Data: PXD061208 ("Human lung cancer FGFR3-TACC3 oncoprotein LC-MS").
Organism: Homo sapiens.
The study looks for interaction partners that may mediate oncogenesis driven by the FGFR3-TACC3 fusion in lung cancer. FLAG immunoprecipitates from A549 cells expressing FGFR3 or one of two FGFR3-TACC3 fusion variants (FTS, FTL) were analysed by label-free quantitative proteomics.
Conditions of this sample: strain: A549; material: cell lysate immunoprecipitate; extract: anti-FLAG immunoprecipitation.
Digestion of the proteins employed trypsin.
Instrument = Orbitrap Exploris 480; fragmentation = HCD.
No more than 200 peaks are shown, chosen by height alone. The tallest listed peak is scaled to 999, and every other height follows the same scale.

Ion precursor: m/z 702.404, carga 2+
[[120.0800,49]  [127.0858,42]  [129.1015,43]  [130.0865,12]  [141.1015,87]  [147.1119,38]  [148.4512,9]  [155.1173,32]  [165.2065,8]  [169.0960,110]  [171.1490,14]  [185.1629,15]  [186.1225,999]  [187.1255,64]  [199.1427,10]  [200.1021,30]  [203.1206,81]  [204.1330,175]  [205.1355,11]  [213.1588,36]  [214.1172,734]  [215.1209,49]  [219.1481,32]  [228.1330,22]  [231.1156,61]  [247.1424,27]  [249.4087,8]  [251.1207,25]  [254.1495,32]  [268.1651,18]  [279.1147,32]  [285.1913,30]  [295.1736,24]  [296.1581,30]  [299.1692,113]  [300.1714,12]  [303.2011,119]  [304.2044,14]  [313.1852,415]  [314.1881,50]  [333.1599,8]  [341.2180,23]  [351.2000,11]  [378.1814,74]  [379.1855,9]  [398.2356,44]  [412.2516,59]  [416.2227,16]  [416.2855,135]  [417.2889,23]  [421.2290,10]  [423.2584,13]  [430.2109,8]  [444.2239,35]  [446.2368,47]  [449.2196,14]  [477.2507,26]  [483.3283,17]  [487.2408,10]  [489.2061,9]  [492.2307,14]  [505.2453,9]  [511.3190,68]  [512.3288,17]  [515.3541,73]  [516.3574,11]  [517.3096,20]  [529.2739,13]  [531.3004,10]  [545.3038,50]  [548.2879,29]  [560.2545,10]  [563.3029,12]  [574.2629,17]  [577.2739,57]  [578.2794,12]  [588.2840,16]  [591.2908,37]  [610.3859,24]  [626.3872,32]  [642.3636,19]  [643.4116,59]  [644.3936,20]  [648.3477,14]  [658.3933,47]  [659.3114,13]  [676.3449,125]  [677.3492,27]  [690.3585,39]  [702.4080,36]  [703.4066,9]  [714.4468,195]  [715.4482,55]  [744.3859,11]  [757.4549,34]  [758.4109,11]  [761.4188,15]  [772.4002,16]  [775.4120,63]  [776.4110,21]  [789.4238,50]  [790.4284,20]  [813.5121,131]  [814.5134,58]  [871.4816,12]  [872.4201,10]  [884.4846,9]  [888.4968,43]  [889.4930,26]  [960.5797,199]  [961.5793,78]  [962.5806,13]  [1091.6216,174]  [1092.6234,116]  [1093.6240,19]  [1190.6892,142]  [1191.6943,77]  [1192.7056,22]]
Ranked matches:
#1 NVVMFVAQVLVGK - 0.99
Modifications: none; Formula: C65H110N16O16S; Theoretical neutral mass: 1402.8006 Da; Share of listed intensity explained: 79%; Cleavages seen: 11 of 12; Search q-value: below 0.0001; Source protein: Zinc finger CCCH-type antiviral protein 1 (ZC3HAV1, Q7Z2W4); Position in protein: 837-849; Species: Homo sapiens; Order taken from the database: N1-V2
Labelled peaks:
- a2, 186.1225
- b2, 214.1172
- b3, 313.1852
- y9, 960.5797
- y7, 714.4468
- y2, 204.1330
- y10, 1091.6216
- y11, 1190.6892
- y4, 416.2855
- y8, 813.5121
- y3, 303.2011
- y10 isotope, 1092.6234
- internal-VAQ, 299.1692
- internal-VM-CO, 203.1206
- y9 isotope, 961.5793
- y11 isotope, 1191.6943
- internal-VMF, 378.1814
- y5, 515.3541
- a2 isotope, 187.1255
- internal-VM, 231.1156
- y6, 643.4116
- internal-AQVL, 412.2516
- y8 isotope, 814.5134
- y7 isotope, 715.4482
- b3 isotope, 314.1881
- b2 isotope, 215.1209
- imm F, 120.0800
- internal-FVAQ, 446.2368
- internal-VAQV, 398.2356
- y1-H2O, 129.1015
- b6, 690.3585
- y1, 147.1119
- b5, 591.2908
- p++, 702.4080
- internal-VL, 213.1588
- b4, 444.2239
- internal-MF, 279.1147
- y6-NH3, 626.3872
- internal-FV-CO, 219.1481
- b3-NH3, 296.1581
- internal-AQ, 200.1021
- a3, 285.1913
- internal-FV, 247.1424
- internal-VVMF, 477.2507
- internal-MF-CO, 251.1207
- b3-H2O, 295.1736
- y4 isotope, 417.2889
- internal-QVL, 341.2180
- internal-QV, 228.1330
- y11 2nd isotope, 1192.7056
- y10 2nd isotope, 1093.6240
- b5-NH3, 574.2629
- internal-VL-CO, 185.1629
- internal-MFVA, 449.2196
- y3 isotope, 304.2044
- internal-VV-CO, 171.1490
- y9 2nd isotope, 962.5806
- internal-VAQ isotope, 300.1714
- y1-NH3, 130.0865
- y2 isotope, 205.1355
- y5 isotope, 516.3574
- internal-VV, 199.1427
- b8-NH3, 872.4201
- internal-VMF isotope, 379.1855